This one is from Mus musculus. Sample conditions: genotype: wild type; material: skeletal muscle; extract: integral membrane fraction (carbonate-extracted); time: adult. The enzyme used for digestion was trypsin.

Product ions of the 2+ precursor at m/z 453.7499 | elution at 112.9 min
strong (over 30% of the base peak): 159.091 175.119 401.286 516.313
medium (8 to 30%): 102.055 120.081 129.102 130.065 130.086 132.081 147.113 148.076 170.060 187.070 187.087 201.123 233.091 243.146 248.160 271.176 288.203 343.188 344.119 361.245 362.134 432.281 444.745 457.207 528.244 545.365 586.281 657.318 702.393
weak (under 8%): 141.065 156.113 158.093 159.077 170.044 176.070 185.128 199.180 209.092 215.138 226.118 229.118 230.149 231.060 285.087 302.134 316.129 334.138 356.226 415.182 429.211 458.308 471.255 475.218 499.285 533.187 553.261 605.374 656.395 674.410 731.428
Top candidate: (fo)-FGELALTK (confidence 0.90)
Modifications: formylation on the N-terminus; Calculated mass: 905.4858 Da; Cleavages seen: 7 of 7; Organism: Mus musculus; Observed mass: 905.485 Da
Annotated peaks: imm E (102.055) | imm F (120.081) | y1-H2O (129.102) | y1-NH3 (130.086) | y1 (147.113) | a1 (148.076) | b1 (176.070) | y2-H2O (230.149) | b2 (233.091) | y2 (248.160) | a3 (334.138) | y3 (361.245) | b3 (362.134) | y4 (432.281) | p-H2O(2+) (444.745) | b4-H2O (457.207) | b4 (475.218) | b5-H2O (528.244) | y5 (545.365) | y6-H2O (656.395) | y6 (674.410) | y7 (731.428)